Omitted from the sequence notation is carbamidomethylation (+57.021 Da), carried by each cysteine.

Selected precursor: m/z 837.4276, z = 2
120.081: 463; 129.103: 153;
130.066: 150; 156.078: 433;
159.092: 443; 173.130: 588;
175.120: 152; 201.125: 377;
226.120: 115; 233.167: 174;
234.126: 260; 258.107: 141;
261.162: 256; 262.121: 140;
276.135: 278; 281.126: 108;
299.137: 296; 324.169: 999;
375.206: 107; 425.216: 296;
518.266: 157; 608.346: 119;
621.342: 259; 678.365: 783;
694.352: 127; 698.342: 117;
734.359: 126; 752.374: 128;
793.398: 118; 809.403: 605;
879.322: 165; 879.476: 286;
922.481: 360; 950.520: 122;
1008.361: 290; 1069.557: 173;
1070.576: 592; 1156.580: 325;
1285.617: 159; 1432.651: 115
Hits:
* IFQESFIMGPVTPAH [firm]
Monoisotopic mass: 1672.8283 Da
Error: +7.4 ppm
Matched intensity: 64%
Source protein: Killer cell immunoglobulin-like receptor 3DL2 (KIR3DL2, P43630)
Position in protein: 75-89
Protein's organism: Homo sapiens
Neutral mass: 1672.841 Da
Residues whose order the peaks leave open: I1-F2, P10-V11, P13-A14
Annotation:
324.169	y3
678.365	y7
809.403	y8
173.130	int(VT-CO)
120.081	imm. F
156.078	y1
201.125	int(VT)
922.481	y9
1156.580	y11
425.216	y4
276.135	int(FQ)
621.342	y6
261.162	b2
233.167	a2
1069.557	y10
1285.617	y12
518.266	b4
752.374	b6
734.359	b6-H2O
698.342	y13-H2O 2+

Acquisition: Sample: Homo sapiens. Precursor fragmentation: HCD.